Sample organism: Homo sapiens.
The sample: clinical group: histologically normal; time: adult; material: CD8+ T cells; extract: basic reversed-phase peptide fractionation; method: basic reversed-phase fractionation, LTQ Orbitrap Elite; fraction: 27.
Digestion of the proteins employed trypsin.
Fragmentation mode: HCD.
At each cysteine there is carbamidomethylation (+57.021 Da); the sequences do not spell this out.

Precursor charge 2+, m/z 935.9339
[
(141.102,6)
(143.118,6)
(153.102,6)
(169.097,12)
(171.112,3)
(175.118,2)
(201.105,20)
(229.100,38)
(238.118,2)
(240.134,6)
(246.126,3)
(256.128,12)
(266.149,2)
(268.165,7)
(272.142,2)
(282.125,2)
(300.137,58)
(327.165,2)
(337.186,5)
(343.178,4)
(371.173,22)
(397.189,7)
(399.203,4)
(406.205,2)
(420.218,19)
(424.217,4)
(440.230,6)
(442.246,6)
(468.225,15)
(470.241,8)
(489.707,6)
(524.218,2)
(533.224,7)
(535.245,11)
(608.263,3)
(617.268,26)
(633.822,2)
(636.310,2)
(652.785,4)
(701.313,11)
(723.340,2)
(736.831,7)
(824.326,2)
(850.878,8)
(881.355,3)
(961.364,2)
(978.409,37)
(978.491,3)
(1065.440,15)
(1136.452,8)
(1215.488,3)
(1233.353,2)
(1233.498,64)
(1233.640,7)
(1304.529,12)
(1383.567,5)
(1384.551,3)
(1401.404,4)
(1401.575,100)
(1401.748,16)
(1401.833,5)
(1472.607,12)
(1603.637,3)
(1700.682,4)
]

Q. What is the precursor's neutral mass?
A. M = (m/z − 1.00728) × 2 = 1869.853 Da.

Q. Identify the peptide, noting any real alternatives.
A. AVPMAPAPASPGSSN(deam)DSSAR - 99%

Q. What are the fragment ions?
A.
| m/z | ion |
|---|---|
| 143.12 | a2 |
| 153.10 | b2-H2O |
| 171.11 | b2 |
| 175.12 | y1 |
| 238.12 | int. PAS-H2O |
| 240.13 | int. APA |
| 256.13 | int. PAS |
| 266.15 | int. PAP |
| 268.17 | b3 |
| 300.14 | int. PMA |
| 327.17 | int. APAS |
| 337.19 | int. APAP |
| 371.17 | int. MAPA |
| 397.19 | int. PMAP |
| 399.20 | b4 |
| 420.22 | y4 |
| 424.22 | int. PAPAS |
| 442.25 | a5 |
| 468.23 | int. PMAPA |
| 470.24 | b5 |
| 489.71 | y10++ |
| 524.22 | y11-H2O++ |
| 533.22 | y11++ |
| 535.25 | y5 |
| 608.26 | y13-H2O++ |
| 617.27 | y13++ |
| 652.79 | y14++ |
| 701.31 | y15++ |
| 736.83 | y16++ |
| 850.88 | y18++ |
| 881.36 | y9 |
| 978.41 | y10 |
| 1065.44 | y11 |

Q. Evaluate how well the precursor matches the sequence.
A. The mass error is +0.3 ppm, as the calculated m/z is 935.9336.